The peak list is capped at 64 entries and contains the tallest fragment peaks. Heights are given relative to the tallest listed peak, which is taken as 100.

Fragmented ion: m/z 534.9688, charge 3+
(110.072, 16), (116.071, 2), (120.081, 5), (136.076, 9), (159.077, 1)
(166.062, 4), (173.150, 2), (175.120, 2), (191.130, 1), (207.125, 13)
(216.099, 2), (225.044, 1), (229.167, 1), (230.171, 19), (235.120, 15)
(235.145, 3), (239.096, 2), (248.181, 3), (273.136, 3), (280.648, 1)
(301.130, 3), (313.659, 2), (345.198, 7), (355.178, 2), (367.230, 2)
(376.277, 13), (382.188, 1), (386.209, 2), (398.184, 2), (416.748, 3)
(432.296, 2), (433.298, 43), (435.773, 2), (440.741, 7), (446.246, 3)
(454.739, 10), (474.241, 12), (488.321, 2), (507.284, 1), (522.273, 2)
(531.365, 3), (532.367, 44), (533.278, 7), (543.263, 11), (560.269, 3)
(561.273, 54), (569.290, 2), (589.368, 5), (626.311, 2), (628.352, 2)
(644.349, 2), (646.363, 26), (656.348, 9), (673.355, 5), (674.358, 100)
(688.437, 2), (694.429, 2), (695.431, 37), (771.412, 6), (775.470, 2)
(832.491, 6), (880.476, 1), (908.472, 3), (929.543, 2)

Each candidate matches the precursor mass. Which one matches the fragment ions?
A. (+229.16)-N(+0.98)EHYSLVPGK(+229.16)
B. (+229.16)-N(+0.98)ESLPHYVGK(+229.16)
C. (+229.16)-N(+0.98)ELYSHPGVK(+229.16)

Chosen: B ((+229.16)-N(+0.98)ESLPHYVGK(+229.16)).

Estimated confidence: 0.99
What each peak is: imm H at 110.072 | imm Y at 136.076 | PH-CO internal at 207.125 | cleaved tag at 230.171 | PH internal at 235.120 | HY-CO internal at 273.136 | HY internal at 301.130 | b1 at 345.198 | y1 at 376.277 | PHY internal at 398.184 | y5^2 at 416.748 | y2 at 433.298 | a2 at 446.246 | b6^2 at 454.739 | b2 at 474.241 | y3 at 532.367 | a3 at 533.278 | b3-H2O at 543.263 | b3 at 561.273 | a4 at 646.363 | b4-H2O at 656.348 | b4 at 674.358 | y4 at 695.431 | b5 at 771.412 | y5 at 832.491 | a6 at 880.476 | b6 at 908.472 | y6 at 929.543